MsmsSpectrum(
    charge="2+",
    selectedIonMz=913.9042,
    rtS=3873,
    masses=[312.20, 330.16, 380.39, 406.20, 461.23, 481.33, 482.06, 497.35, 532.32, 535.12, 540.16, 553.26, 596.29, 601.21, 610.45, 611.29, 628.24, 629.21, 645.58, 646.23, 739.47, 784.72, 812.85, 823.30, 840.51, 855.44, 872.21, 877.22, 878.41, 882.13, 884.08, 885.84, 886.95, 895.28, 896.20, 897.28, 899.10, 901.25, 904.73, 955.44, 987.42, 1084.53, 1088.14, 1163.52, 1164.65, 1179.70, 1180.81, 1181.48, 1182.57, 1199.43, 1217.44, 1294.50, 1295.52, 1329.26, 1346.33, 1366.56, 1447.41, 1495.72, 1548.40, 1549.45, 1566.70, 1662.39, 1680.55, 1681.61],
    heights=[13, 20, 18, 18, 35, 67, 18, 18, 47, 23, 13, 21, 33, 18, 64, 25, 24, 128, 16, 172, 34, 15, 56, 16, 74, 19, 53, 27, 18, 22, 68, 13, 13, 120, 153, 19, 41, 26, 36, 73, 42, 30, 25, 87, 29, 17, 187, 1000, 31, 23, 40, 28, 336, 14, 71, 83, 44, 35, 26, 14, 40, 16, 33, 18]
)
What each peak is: y4 481.33 | y5 +E 610.45 | y6 +E 739.47 | y7 +T 840.51 | y8 +D 955.44 | y9 +E 1084.53 | y10 +P 1181.48 | y11 +N 1295.52 | y12 +A 1366.56 | y13 +E 1495.72 | y14^2+ +E 812.85 | b4 461.23 | b5 +A 532.32 | b6 +N 646.23 | b8 +PE 872.21 | b9 +D 987.42 | b11 +TE 1217.44 | b12 +E 1346.33 | b13 +T 1447.41 | y10-18 1163.52 | b6-18 628.24 | b6-17 629.21 | b11-18 1199.43 | y5 isotope 611.29 | y10 isotope 1182.57
ID: AMEEANPEDTEETLNK[+6.0201]
Estimated confidence: 99%
Also possible: none found
Molecular formula: C67[13C]6H117N19O33S | Precursor error: -2.4 ppm | Bonds covered: 12 of 15 | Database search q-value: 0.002 | Organism: Saccharomyces cerevisiae | Neutral mass: 1825.794 Da

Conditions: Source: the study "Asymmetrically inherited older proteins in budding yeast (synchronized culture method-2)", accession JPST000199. Sample from Saccharomyces cerevisiae. Experimental condition: run type: fraction series; material: mother cells; time: one synchronized cell cycle from virgin G1 cells; fraction: 1. enzyme=trypsin. Spectra from LTQ Orbitrap. Expect fragment mass errors of up to 0.5 m/z.